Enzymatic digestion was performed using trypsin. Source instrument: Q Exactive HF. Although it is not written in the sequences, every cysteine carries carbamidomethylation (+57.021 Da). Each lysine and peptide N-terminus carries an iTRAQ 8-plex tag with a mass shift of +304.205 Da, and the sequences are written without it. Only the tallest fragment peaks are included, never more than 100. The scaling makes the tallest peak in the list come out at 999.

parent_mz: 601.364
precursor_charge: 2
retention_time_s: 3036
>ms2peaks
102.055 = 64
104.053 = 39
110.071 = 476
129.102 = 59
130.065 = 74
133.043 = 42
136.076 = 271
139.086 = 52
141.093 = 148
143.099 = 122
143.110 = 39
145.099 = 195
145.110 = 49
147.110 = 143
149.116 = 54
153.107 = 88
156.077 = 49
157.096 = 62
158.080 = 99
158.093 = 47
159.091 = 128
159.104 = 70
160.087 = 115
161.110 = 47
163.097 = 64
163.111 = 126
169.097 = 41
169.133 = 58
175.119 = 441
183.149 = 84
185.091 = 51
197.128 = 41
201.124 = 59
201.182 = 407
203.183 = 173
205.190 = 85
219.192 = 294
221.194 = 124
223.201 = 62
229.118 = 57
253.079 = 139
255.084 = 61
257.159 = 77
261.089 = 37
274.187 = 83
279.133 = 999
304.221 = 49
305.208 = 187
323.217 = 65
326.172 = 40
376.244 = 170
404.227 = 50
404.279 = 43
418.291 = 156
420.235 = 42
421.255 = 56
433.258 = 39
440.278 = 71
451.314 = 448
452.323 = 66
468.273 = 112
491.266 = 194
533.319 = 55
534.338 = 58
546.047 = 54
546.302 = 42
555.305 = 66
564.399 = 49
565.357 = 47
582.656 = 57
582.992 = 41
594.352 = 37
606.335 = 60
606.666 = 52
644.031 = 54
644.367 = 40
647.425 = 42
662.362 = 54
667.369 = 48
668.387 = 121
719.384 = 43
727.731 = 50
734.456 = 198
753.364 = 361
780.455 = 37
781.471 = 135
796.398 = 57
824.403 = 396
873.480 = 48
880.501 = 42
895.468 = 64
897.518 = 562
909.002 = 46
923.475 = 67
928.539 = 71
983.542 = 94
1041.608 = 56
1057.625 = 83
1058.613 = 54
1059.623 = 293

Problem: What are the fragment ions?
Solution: {"y(1)": 175.119, "y(2)": 274.187, "y(3)": 421.255, "y(4)": 534.338, "y(5)": 647.425, "y(6)": 734.456, "b(1)": 468.273, "b(2)": 555.305, "b(3)": 668.387, "b(4)": 781.471, "b(5)": 928.539, "y(1)-NH3": 158.093, "y(2)-NH3": 257.159, "y(3)-NH3": 404.227, "a(1)": 440.278, "Imm-Y": 136.076}

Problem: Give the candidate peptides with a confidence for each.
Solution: YSLLFVR
Confidence in the match: 0.99
Not ruled out: none found

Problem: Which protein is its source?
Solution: Laminin subunit alpha (C7M84_002668, A0A423TQC0), residues 1476 to 1482.

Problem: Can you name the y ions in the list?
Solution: y1, y2, y3, y4, y5 and y6.

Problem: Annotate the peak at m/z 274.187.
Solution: Ion: y(2). m/z: 274.187. Corresponds to the last 2 residues (VR), charge 1+.

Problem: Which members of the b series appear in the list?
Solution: b1, b2, b3, b4 and b5.